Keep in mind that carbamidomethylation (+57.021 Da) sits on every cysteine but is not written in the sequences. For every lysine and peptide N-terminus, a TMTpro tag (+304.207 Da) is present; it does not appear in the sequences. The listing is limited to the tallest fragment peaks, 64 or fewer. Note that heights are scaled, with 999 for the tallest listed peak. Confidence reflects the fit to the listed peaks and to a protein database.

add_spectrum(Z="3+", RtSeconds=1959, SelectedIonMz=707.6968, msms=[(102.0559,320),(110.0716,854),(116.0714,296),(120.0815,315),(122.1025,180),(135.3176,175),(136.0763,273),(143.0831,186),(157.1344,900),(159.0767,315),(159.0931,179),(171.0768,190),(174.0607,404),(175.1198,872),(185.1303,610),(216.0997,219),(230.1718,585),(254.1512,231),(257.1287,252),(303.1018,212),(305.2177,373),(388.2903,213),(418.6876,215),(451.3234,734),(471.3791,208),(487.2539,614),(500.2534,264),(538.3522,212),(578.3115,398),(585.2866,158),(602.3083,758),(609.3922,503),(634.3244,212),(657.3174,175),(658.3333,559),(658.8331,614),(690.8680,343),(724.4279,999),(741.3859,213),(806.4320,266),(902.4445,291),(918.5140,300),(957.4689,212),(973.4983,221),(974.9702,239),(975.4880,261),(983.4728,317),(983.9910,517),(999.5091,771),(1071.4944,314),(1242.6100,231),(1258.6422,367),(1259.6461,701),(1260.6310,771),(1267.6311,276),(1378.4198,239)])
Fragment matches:
y1 +R: 175.12
y5: 602.31
y8 +SQR: 973.50
y8^2+: 487.25
y11^2+ +NLD: 658.33
b3 +GES: 578.31
b5 +LD: 806.43
y5-NH3: 585.29
y6-NH3: 741.39
y9-NH3: 1071.49
b6-H2O: 902.44
immonium E: 102.06
immonium W: 159.09
whole tag: 305.22
y11^2+ isotope: 658.83
Candidates:
* GESLDNLDSQRPGSWR (90%)
PTMs: only the fixed ones
Elemental formula: C83[13C]7H142N26[15N]2O31
Theoretical neutral mass: 2120.0571 Da
Share of listed intensity explained: 28%
Bond coverage: 5 of 15
Taxon: Mus musculus
Precursor neutral mass: 2120.069 Da
Order not shown by the fragments: G1-S3, L4-D5, N6-D8, S9-R11, P12-W15

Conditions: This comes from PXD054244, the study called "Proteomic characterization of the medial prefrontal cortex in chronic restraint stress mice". Organism of origin: Mus musculus. Conditions of this sample: material: medial prefrontal cortex. Enzyme: trypsin. These spectra were measured on Orbitrap Fusion Lumos.